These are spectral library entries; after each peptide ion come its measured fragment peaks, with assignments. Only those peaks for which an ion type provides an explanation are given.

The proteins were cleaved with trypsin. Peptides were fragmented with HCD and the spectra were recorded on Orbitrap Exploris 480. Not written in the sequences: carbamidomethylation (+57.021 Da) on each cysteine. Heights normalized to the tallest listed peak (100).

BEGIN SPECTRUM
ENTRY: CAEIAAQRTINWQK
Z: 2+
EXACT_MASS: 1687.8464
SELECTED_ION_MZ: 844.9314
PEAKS
1542.745,"14.3"[b13] 1457.784,"16.9"[y12] 1414.686,"26.6"[b12]
1386.695,"18.7"[a12] 1328.742,"21.2"[y11] 1228.610,"41.7"[b11]
1215.658,"57.2"[y10] 1198.632,"13.9"[y10-17] 1144.623,"30.0"[y9]
1127.598,"8.5"[y9-17] 1114.567,"23.9"[b10] 1086.573,"12.1"[a10]
1073.585,"14.6"[y8] 1001.483,"6.8"[b9] 945.526,"7.7"[y7]
900.431,"6.6"[b8] 836.417,"32.8"[precursor-17(2+)] 835.925,"8.2"[precursor-18(2+)]
729.396,"6.6"[y12(2+)] 664.876,"10.6"[y11(2+)] 575.293,"16.1"[y4]
545.238,"8.3"[b5] 474.201,"14.8"[b4] 461.250,"15.1"[y3]
446.206,"9.0"[a4] 361.117,"100.0"[b3] 315.145,"6.5"[internal WQ]
275.171,"16.6"[y2] 258.145,"16.9"[y2-17] 257.160,"11.6"[y2-18]
232.075,"43.9"[b2] 204.080,"30.3"[a2] 159.091,"23.9"[immonium W]
147.113,"17.8"[y1] 133.043,"8.6"[a1] 130.086,"7.4"[y1-17]
129.102,"15.3"[y1-18]
END SPECTRUM
Probability correct: 0.99